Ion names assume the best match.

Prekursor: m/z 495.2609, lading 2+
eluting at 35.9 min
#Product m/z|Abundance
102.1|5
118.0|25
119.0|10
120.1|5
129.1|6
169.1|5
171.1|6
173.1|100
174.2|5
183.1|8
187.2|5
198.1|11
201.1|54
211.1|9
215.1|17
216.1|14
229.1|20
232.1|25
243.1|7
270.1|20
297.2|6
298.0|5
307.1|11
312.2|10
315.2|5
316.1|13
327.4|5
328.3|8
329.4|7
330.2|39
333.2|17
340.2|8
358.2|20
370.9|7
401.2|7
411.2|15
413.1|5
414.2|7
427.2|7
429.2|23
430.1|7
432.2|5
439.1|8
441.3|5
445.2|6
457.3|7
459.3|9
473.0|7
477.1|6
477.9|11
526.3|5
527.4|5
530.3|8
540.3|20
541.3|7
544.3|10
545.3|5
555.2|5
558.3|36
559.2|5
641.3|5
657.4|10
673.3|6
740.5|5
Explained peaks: {"118.0": "y1 +V", "232.1": "y2 +N", "333.2": "y3 +T", "432.2": "y4 +V", "201.1": "b2 +SL", "330.2": "b3 +E", "429.2": "b4 +V", "558.3": "b5 +E", "657.4": "b6 +V", "215.1": "y2-NH3", "315.2": "y3-H2O", "316.1": "y3-NH3", "414.2": "y4-H2O", "544.3": "y5-NH3", "183.1": "b2-H2O", "312.2": "b3-H2O", "411.2": "b4-H2O", "540.3": "b5-H2O", "740.5": "b7-H2O", "173.1": "a2", "401.2": "a4", "530.3": "a5", "430.1": "b4 13C", "541.3": "b5-H2O 13C", "545.3": "y5-NH3 13C", "559.2": "b5 13C"}
Putative peptide: SLEVEVTNV - confident
Modified residues: none
Theoretical neutral mass: 988.5077 Da
Mass error: -0.4 ppm
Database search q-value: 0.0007
Organism: Ruminiclostridium cellulolyticum
Residues whose order the peaks leave open: S1-L2

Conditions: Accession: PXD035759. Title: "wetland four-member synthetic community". Sample conditions: organism: Ruminiclostridium cellulolyticum + Desulfovibrio vulgaris + Methanospirillum hungatei + Methanosaeta concilii; strain: H10 + Hildenborough + JF-1 + GP6; material: cells (quad-culture cell pellet); medium: modified VM medium with 10 g/L cellulose. Peptides were produced with trypsin as the protease. Mass spectrometer LTQ Orbitrap Elite, fragmentation HCD. Fragment tolerance: 0.5 m/z.